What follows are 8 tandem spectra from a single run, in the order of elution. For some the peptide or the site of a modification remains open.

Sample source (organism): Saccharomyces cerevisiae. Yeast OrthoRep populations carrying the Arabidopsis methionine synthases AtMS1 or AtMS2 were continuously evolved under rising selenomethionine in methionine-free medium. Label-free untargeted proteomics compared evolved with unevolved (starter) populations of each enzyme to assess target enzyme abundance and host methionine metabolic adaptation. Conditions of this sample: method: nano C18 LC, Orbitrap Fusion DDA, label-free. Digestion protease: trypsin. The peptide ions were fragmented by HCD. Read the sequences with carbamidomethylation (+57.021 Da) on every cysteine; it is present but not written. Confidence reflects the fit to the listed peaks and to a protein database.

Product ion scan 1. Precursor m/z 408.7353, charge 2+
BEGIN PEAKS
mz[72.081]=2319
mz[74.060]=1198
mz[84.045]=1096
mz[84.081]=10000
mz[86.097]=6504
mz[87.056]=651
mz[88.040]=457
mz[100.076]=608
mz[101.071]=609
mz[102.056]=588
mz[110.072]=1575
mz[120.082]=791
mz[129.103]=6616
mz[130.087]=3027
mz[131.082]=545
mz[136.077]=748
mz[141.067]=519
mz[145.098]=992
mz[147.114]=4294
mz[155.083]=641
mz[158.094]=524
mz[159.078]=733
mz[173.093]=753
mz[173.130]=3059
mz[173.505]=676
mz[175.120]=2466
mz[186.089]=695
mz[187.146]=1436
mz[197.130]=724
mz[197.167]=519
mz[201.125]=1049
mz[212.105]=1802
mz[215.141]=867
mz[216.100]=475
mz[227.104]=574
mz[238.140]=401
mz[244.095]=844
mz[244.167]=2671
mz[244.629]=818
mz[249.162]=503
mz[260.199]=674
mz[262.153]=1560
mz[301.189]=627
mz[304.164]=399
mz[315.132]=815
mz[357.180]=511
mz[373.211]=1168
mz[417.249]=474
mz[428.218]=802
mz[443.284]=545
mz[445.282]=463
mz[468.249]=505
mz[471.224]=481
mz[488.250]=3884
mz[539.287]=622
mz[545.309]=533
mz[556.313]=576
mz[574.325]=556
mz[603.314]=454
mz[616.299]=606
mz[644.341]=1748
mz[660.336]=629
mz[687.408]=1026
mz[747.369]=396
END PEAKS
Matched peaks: y1 +K at 147.114; b6 at 556.313; y1-H2O at 129.103; y1-NH3 at 130.087; b5-NH3 at 468.249; b6-NH3 at 539.287; immonium V at 72.081; immonium E-H2O at 84.045; immonium K-NH3 at 84.081; immonium E at 102.056
Putative peptide: KGVEAAGGK [medium, 70%]; GQEKLNK [very low, 20%]
More than one peptide fits the precursor and some of the fragments.
Observed mass: 815.456 Da

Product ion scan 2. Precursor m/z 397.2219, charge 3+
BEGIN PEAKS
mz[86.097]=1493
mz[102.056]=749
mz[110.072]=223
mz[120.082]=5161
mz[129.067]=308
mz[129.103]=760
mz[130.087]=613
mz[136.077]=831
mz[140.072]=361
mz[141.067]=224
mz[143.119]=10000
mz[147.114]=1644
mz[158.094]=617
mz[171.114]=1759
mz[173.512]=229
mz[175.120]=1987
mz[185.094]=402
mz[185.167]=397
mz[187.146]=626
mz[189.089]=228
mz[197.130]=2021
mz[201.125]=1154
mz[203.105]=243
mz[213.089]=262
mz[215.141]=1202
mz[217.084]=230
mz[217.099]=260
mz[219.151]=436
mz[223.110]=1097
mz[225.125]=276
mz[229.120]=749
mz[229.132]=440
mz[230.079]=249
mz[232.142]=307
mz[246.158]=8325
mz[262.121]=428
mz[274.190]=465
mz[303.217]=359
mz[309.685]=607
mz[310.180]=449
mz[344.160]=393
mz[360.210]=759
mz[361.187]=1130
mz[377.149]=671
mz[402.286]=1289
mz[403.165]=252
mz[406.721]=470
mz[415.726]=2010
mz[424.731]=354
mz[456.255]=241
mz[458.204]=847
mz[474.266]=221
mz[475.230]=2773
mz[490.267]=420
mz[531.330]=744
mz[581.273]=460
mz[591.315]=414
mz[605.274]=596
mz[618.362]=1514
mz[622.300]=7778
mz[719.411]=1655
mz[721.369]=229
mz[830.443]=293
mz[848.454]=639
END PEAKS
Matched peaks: y1 +K at 147.114; y2 +R at 303.217; y3 +V at 402.286; y4 +E at 531.330; y5 +S at 618.362; y5^2 at 309.685; y6 +T at 719.411; y6^2 at 360.210; y7 +E at 848.454; y7^2 at 424.731; y8^2 +V at 474.266; y1-H2O at 129.103; y1-NH3 at 130.087; y7-H2O at 830.443; y7-H2O^2 at 415.726; b2-H2O at 225.125; a1 at 102.056; a2 at 215.141; immonium L/I at 86.097
Putative peptide: ELVETSEVRK [high, 99%]
Explained intensity: 23%; Bond coverage: 8 of 9; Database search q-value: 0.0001; Observed mass: 1188.644 Da

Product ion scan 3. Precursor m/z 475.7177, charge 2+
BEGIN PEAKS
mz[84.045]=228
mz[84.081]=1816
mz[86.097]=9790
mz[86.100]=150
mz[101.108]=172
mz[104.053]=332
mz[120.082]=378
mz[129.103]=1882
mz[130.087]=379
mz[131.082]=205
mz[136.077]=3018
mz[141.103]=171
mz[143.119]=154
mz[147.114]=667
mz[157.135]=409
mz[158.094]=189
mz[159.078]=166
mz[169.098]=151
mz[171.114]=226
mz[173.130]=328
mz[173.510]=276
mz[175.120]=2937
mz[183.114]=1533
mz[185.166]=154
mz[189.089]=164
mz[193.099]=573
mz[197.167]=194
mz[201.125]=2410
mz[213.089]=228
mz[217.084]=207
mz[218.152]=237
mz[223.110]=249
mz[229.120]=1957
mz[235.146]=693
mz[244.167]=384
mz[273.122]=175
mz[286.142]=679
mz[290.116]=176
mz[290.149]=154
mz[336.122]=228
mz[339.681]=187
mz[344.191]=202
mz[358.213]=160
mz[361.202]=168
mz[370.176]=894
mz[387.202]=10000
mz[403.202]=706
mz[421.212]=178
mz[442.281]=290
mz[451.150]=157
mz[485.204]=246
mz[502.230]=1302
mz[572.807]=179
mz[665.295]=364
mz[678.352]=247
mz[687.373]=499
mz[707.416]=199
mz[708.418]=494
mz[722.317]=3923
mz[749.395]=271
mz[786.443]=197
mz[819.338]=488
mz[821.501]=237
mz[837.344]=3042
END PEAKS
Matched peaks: y1 +R at 175.120; y2 +D at 290.149; y3 +P at 387.202; y4 +D at 502.230; y5 +Y at 665.295; y6 +G at 722.317; y7 +D at 837.344; b2 +LD at 229.120; b3 +G at 286.142; y1-NH3 at 158.094; y2-NH3 at 273.122; y3-NH3 at 370.176; y4-NH3 at 485.204; y7-H2O at 819.338; a2 at 201.125; int DP at 213.089; int DGY at 336.122; int DGYD at 451.150; immonium L/I at 86.097; immonium Y at 136.077
Putative peptide: LDGYDPDR [high, 99%]
Explained intensity: 71%; Bond coverage: 7 of 7; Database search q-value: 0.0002; Observed mass: 949.421 Da

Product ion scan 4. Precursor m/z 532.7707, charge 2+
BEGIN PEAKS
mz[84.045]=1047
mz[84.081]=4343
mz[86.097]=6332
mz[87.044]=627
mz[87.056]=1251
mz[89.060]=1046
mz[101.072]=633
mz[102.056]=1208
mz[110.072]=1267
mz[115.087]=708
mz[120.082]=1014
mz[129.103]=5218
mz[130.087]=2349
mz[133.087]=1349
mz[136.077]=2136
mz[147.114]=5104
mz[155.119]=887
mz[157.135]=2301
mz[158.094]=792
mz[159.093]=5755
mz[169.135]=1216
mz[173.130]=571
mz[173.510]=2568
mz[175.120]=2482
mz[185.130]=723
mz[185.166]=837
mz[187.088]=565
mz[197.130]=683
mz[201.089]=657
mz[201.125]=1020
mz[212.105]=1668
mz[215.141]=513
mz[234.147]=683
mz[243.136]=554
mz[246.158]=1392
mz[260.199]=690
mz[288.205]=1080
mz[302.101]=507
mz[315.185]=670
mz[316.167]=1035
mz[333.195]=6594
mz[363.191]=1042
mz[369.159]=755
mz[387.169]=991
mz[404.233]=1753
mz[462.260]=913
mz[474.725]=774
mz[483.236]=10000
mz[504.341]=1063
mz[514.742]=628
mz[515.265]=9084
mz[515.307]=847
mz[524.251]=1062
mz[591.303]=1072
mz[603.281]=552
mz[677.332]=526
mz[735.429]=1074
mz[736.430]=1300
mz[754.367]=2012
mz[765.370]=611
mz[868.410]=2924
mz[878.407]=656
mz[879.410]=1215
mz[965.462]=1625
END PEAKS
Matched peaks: y1 +K at 147.114; y3 +SE at 363.191; y4 +V at 462.260; y5 +E at 591.303; y6 +Y at 754.367; y7 +N at 868.410; y8 +P at 965.462; y8^2 at 483.236; b2 +VP at 197.130; b5 +NYE at 603.281; y1-H2O at 129.103; y1-NH3 at 130.087; y8-NH3^2 at 474.725; a2 at 169.135; immonium E-H2O at 84.045; immonium K-NH3 at 84.081; immonium N at 87.056; immonium E at 102.056; immonium Y at 136.077
Putative peptide: VPNYEVSEK [high, 99%]
Explained intensity: 40%; Bond coverage: 7 of 8; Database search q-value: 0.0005; Observed mass: 1063.527 Da

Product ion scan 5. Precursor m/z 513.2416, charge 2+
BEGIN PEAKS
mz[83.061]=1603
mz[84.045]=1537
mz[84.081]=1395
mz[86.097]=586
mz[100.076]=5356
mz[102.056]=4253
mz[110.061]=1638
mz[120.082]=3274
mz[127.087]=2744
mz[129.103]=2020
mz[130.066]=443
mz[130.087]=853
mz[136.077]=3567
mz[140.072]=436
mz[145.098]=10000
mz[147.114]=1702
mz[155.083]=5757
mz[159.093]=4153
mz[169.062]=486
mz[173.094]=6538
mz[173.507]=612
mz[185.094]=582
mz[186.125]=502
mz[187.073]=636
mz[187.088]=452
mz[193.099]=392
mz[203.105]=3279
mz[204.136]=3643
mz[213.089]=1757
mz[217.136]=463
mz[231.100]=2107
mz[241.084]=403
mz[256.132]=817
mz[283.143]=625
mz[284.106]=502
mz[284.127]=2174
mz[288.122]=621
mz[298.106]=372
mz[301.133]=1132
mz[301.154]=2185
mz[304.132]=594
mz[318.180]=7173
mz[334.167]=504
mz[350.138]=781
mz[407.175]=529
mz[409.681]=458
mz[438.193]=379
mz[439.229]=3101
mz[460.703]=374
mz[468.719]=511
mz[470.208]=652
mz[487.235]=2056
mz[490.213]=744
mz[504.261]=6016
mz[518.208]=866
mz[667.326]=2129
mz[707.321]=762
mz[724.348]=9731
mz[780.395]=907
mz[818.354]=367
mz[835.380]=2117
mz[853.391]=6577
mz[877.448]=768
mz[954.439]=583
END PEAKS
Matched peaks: y1 +K at 147.114; y2 +G at 204.136; y3 +N at 318.180; y4 +W at 504.261; y5 +Y at 667.326; y5^2 at 334.167; y6 +G at 724.348; y7 +E at 853.391; y8 +T at 954.439; b2 +AT at 173.094; y1-H2O at 129.103; y1-NH3 at 130.087; y2-H2O at 186.125; y3-NH3 at 301.154; y4-NH3 at 487.235; y6-NH3 at 707.321; y7-H2O at 835.380; y8-H2O^2 at 468.719; b2-H2O at 155.083; b3-H2O at 284.127; a2 at 145.098; int EG-H2O at 169.062; int EG at 187.073; int TE-CO at 203.105; int TE-H2O at 213.089; int TE at 231.100; int TEG at 288.122; int WN at 301.133; int EGY at 350.138; int GYW at 407.175; immonium E-H2O at 84.045; immonium K-NH3 at 84.081; immonium E at 102.056; immonium Y at 136.077; immonium W at 159.093
Putative peptide: ATEGYWNGK [high, 99%]
Explained intensity: 77%; Bond coverage: 8 of 8; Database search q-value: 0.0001; Observed mass: 1024.469 Da

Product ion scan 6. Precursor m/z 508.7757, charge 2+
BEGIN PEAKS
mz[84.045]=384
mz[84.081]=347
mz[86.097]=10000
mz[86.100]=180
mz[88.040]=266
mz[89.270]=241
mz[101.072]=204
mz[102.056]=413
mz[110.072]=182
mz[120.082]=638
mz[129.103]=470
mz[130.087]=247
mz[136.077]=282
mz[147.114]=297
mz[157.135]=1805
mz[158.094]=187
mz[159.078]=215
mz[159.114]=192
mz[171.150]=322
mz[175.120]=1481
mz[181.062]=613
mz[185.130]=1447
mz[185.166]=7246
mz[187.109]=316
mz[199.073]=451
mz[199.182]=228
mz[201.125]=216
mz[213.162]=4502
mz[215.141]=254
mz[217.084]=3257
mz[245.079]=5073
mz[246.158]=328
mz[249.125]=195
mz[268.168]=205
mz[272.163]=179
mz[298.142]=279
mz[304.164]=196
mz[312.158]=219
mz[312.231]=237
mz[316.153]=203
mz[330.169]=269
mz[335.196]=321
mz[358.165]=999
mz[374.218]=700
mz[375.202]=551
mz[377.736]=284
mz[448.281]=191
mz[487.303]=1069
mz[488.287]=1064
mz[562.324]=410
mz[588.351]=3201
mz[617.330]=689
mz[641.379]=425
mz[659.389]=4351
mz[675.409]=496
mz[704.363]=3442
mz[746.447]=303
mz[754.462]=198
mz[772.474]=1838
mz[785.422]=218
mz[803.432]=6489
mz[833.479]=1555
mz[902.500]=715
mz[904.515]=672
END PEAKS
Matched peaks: y1 +R at 175.120; y2 +A at 246.158; y3 +Q at 374.218; y4 +L at 487.303; y5 +T at 588.351; y6 +A at 659.389; y7 +L at 772.474; b2 +DE at 245.079; b3 +L at 358.165; y1-NH3 at 158.094; y6-H2O at 641.379; y7-H2O at 754.462; y7-H2O^2 at 377.736; a1 at 88.040; a2 at 217.084; a3 at 330.169; int LA-CO at 157.135; int LA at 185.130; int TL at 215.141; immonium E-H2O at 84.045; immonium L/I at 86.097; immonium Q at 101.072; immonium E at 102.056
Putative peptide: DELATLQAR [high, 99%]
Explained intensity: 52%; Bond coverage: 7 of 8; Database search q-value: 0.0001; Observed mass: 1015.537 Da

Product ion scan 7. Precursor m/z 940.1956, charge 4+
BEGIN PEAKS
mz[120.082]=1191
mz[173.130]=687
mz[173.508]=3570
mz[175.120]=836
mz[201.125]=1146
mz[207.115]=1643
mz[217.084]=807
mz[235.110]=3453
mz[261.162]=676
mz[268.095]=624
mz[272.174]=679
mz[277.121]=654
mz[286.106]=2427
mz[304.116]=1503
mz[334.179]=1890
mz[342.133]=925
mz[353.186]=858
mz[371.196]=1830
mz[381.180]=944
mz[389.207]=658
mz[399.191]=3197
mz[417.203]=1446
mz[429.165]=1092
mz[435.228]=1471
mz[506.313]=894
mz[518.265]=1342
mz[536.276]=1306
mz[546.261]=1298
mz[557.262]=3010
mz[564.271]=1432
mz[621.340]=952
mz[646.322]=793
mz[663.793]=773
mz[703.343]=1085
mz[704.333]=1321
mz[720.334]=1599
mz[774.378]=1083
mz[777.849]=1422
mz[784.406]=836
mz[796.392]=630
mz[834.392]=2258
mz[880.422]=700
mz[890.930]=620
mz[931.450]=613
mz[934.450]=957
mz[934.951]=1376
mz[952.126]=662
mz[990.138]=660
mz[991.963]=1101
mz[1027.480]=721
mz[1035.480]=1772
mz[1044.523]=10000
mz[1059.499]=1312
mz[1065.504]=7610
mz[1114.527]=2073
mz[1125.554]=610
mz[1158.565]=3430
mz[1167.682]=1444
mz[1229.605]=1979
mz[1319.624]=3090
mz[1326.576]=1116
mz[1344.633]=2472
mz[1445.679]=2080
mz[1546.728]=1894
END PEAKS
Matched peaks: y1 +R at 175.120; y2 +P at 272.174; y6 at 703.343; y7 +A at 774.378; y12 at 1326.576; y12^2 at 663.793; y13^2 +L at 720.334; y14^2 +D at 777.849; y15^2 +I at 834.392; y16^2 +I at 890.930; y17^2 +S at 934.450; y18^2 +D at 991.963; y19^2 +S at 1035.480; y25^2 at 1319.624; y28^3 +DSK at 990.138; y30^3 +PE at 1065.504; y31^3 +F at 1114.527; b2 +ES at 217.084; b3 +S at 304.116; b4 +L at 417.203; b5 +F at 564.271; b3-H2O at 286.106; b4-H2O at 399.191; b5-H2O at 546.261; a4 at 389.207; a5 at 536.276; int SL-CO at 173.130; int SL at 201.125; int LF at 261.162; int PED at 342.133; int PEDS at 429.165; int SSLF at 435.228; int PEDSK at 557.262; immonium F at 120.082; y17^2 isotope at 934.951
Putative peptide: ESSLFPEDSKPAASELSDSIIDLGEDNHASENTPR [high, 99%]
Explained intensity: 52%; Bond coverage: 18 of 34; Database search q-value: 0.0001; Observed mass: 3756.753 Da

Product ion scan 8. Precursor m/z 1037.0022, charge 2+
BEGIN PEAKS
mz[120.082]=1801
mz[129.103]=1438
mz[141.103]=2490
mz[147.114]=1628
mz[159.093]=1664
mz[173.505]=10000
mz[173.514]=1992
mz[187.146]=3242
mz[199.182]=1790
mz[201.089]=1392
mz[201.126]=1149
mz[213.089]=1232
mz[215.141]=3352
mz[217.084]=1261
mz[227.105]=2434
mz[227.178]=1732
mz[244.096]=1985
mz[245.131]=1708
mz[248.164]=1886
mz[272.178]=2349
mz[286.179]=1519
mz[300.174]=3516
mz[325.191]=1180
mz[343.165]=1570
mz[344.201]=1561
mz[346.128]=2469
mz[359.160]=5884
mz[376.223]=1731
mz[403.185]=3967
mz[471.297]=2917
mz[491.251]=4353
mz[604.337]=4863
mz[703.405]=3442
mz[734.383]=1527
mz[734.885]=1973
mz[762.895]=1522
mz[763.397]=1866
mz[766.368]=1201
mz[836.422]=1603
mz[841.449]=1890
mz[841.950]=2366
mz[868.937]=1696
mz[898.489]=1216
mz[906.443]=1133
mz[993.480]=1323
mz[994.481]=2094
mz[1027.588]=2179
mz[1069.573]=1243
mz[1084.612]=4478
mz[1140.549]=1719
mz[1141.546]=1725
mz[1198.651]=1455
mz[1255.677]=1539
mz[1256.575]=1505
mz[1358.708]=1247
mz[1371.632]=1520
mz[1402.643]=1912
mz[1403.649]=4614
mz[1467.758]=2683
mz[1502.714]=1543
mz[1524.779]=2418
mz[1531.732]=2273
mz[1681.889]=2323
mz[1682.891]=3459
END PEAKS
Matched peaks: y1 +K at 147.114; y8 at 906.443; y9 +S at 993.480; y10 +F at 1140.549; y12 +FD at 1402.643; b2 +LL at 227.178; y1-H2O at 129.103; y2-NH3 at 201.126; a2 at 199.182; immonium F at 120.082; y10 isotope at 1141.546
Putative peptide: LLSEEVFDFSAEQMTQAK [fairly high, 90%]
Explained intensity: 12%; Bond coverage: 6 of 17; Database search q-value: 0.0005; Observed mass: 2071.990 Da